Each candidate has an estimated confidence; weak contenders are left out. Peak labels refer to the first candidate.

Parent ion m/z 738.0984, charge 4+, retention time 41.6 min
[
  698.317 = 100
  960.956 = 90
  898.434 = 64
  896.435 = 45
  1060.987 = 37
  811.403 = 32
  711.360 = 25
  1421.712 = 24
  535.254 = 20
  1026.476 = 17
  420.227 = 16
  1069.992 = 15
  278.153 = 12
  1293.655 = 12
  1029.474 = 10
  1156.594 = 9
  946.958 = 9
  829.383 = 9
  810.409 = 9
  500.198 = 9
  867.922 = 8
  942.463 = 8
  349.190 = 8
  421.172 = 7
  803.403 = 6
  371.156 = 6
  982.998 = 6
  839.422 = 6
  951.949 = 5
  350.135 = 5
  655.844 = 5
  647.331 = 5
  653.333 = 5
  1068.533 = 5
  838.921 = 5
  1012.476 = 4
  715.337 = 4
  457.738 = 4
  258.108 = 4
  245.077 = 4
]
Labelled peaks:
mz,ion
278.153,y2
349.190,y3
420.227,y4
535.254,y5
698.317,y6
811.403,y7
898.434,y8
1029.474,y9
715.337,b7
829.383,b9
942.463,b10
1156.594,b12
1293.655,b13
647.331,b13^2
1421.712,b14
711.360,b14^2
810.409,b16^2
838.921,b17^2
896.435,b18^2
960.956,b19^2
1026.476,b20^2
1069.992,b21^2
951.949,b19-H2O^2
245.077,int. DE
258.108,int. DAA
350.135,int. YDA
371.156,int. PTGD
421.172,int. YDAA
500.198,int. PTGDE
839.422,b17^2 M+1
Best candidate: ADGSRVEGGITLHQPTGDEMSIYDAAMK [99%]
Formula: C123H197N35O45S2
Explained intensity: 87%
Bonds covered: 17 of 27
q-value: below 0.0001
Protein match: Aconitate hydratase (acnA, Q0K8F1)
Location: 737-764
Protein's organism: Cupriavidus necator
Measured neutral mass: 2948.364 Da
Residues whose order the peaks leave open: A1-E7, T11-L12, P15-T16, M27-K28

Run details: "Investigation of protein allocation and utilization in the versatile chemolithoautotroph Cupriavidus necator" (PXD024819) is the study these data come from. The specimen is from Cupriavidus necator H16. Sample conditions: strain: H16 (DSM 428); genome: GCA_000009285.2; material: whole cells; setting: chemostat steady state; medium: minimal medium, ammonium limitation (fructose carbon source); dilution rate: 0.20 per hour. Protein cleavage by trypsin. MS2 spectra: HCD, acquired on Q Exactive HF.